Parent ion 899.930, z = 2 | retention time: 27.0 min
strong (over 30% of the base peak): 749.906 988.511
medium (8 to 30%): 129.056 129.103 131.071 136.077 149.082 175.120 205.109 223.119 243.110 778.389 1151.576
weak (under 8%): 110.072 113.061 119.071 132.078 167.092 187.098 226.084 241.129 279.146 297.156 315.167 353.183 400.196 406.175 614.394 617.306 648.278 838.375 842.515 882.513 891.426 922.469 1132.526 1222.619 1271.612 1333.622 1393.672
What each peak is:
- y1 +R, 175.120
- y5, 617.306
- y10, 1271.612
- y12^2+ +RQ, 778.389
- b4, 400.196
- b3-H2O, 226.084
- precursor-NH3^2+, 891.426
Assignment: AGDRQPEWLEEQQGR, 90%
PTMs: none | Calculated mass: 1797.8394 Da | Bonds covered: 5 of 14 | Protein match: Nuclear mitotic apparatus protein 1 (NUMA1, Q14980)

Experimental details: Organism of origin: Homo sapiens. Recorded for this sample: treatment: BRG1 immunoprecipitation; extract: chromatin-bound proteins (RIME); method: Q Exactive HF, data-dependent MS2, label-free. Cleaved with trypsin. Which fragmentation method? HCD.